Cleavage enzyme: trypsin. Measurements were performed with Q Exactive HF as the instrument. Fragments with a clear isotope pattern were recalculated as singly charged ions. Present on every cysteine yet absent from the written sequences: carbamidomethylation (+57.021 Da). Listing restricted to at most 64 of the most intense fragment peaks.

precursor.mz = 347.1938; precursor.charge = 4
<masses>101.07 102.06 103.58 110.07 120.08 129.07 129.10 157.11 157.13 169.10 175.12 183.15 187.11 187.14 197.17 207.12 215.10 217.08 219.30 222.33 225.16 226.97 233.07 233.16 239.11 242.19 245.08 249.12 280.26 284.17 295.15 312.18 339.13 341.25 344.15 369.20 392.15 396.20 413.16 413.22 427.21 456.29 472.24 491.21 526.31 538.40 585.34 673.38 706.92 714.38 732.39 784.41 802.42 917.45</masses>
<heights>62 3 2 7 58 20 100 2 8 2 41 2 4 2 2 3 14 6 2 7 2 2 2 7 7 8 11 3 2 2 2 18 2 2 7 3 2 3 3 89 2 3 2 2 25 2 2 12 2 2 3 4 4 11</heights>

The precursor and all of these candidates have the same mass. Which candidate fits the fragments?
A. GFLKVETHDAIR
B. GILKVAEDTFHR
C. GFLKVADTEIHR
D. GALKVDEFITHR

Answer: D
Matched fragment ions of the b and y series: 1 for A, 2 for B, 2 for C and 9 for D.

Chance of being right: 0.99
Fragment ions: a2 (101.07), E immonium (102.06), H immonium (110.07), F immonium (120.08), b2 (129.07), y1 (175.12), internal VD-CO (187.11), y3++ (207.12), internal VD (215.10), internal DE-CO (217.08), internal TH (239.11), internal LK (242.19), internal DE (245.08), y2-NH3 (295.15), y2 (312.18), internal LKV (341.25), internal VDE (344.15), internal DEF (392.15), y3-NH3 (396.20), y3 (413.22), internal KVDE (472.24), internal VDEF (491.21), y4 (526.31), y5 (673.38), y6-H2O (784.41), y6 (802.42), y7 (917.45)